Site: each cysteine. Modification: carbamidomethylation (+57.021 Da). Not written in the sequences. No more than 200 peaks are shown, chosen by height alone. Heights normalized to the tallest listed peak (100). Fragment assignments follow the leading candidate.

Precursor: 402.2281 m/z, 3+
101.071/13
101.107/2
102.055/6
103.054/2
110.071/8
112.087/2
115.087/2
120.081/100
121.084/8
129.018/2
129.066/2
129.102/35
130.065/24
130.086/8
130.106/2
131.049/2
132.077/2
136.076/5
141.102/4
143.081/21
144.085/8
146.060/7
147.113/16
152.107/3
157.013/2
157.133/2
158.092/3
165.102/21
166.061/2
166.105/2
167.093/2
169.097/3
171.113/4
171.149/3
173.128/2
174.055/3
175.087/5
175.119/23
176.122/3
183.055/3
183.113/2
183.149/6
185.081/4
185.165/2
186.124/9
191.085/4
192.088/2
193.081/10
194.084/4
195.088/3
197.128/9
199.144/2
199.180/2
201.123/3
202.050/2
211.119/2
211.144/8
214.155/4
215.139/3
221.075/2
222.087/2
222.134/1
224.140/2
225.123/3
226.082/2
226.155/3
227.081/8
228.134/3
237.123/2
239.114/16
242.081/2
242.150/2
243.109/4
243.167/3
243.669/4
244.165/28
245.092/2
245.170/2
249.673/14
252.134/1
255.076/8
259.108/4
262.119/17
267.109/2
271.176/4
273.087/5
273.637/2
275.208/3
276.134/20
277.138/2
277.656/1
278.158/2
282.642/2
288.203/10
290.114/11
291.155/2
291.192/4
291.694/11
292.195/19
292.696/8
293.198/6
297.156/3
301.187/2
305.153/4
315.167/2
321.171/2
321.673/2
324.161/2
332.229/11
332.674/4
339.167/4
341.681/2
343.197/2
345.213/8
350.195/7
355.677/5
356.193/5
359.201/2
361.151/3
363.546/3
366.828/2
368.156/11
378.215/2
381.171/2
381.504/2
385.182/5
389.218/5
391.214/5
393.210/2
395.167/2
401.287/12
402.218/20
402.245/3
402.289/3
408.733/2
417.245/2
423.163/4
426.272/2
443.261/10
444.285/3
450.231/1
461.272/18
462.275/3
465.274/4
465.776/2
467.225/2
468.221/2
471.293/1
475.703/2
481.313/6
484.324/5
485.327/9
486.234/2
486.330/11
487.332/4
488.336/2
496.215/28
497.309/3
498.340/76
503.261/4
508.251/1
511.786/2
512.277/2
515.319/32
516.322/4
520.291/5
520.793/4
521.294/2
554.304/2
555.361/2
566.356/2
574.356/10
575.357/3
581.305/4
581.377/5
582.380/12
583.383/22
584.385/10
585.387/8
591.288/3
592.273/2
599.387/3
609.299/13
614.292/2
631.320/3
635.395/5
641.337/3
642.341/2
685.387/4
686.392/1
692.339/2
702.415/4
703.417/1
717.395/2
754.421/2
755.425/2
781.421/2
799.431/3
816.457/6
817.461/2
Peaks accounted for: 147.113 -> y1, 275.208 -> y2, 332.229 -> y3, 461.272 -> y4, 574.356 -> y5, 702.415 -> y6, 816.457 -> y7, 408.733 -> y7^2, 465.274 -> y8^2, 276.134 -> b2, 389.218 -> b3, 503.261 -> b4, 631.320 -> b5, 129.102 -> y1-H2O, 130.086 -> y1-NH3, 443.261 -> y4-H2O, 222.134 -> y4-H2O^2, 685.387 -> y6-NH3, 343.197 -> y6-NH3^2, 799.431 -> y7-NH3, 259.108 -> b2-NH3, 486.234 -> b4-NH3, 614.292 -> b5-NH3, 297.156 -> int EGK-H2O, 315.167 -> int EGK, 356.193 -> int QLN, 101.071 -> Q immonium, 101.107 -> K immonium, 102.055 -> E immonium, 120.081 -> F immonium, 121.084 -> F immonium iso1, 130.106 -> y1-H2O iso1, 277.138 -> b2 iso1, 462.275 -> y4 iso1, 465.776 -> y8^2 iso1, 575.357 -> y5 iso1, 686.392 -> y6-NH3 iso1, 703.417 -> y6 iso1, 817.461 -> y7 iso1
Interpretation: FQLNQLEGKK 0.99
Molecular formula: C54H89N15O16; Mass error: +1.1 ppm; Share of listed intensity explained: 27%; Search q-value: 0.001; Neutral mass: 1203.662 Da; Residues whose order the peaks leave open: F1-Q2

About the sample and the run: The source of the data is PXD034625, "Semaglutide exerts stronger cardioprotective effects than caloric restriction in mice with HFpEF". In terms of species, the sample is from Mus musculus. Sample details: material: blood plasma. Protein cleavage by trypsin. Spectra were acquired by HCD fragmentation.